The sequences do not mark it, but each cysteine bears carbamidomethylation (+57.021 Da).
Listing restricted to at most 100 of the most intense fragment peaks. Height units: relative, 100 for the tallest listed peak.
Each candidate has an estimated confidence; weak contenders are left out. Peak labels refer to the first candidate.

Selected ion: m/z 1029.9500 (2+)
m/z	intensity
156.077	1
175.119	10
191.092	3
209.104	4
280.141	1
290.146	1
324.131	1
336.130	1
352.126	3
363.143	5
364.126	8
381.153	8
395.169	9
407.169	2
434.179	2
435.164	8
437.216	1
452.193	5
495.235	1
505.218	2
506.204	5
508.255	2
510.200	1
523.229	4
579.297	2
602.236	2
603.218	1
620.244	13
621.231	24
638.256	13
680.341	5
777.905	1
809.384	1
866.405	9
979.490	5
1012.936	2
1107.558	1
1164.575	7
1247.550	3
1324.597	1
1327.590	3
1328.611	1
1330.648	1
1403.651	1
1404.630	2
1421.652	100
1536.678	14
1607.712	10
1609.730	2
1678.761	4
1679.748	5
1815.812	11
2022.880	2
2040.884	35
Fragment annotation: {"175.119": "y1", "290.146": "y2", "437.216": "y3", "508.255": "y4", "579.297": "y5", "680.341": "y6", "809.384": "y7", "866.405": "y8", "979.490": "y9", "1107.558": "y10", "1164.575": "y11", "1324.597": "y12", "1421.652": "y13", "1536.678": "y14", "1607.712": "y15", "1678.761": "y16", "1815.812": "y17", "381.153": "b3", "452.193": "b4", "523.229": "b5", "638.256": "b6", "1403.651": "y13-H2O", "1404.630": "y13-NH3", "363.143": "b3-H2O", "364.126": "b3-NH3", "434.179": "b4-H2O", "435.164": "b4-NH3", "505.218": "b5-H2O", "506.204": "b5-NH3", "620.244": "b6-H2O", "621.231": "b6-NH3", "495.235": "a5", "209.104": "internal HA", "280.141": "internal HAA", "324.131": "internal DHA", "395.169": "internal DHAA"}
Ranked matches:
1. QDHAADPCGQIGETAAFDR | 99%
Mods: only the fixed ones
Chemical formula: C84H127N27O32S
Calculated monoisotopic mass: 2057.8861 Da
Matched intensity: 81%
Bonds covered: 17 of 18
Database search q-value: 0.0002
Protein's organism: Streptomyces rimosus
Precursor neutral mass: 2057.885 Da

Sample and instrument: The sample analysed here came from Streptomyces rimosus subsp. rimosus. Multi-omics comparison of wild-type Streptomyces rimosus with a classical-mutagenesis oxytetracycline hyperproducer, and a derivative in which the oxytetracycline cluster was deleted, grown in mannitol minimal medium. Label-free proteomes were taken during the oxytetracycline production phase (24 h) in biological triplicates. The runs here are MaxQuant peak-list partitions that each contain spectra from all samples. Conditions of this sample: material: cells. Protease for the digest: trypsin. Data acquired on Q Exactive HF. The software merged each recognised isotope cluster into one peak at charge 1.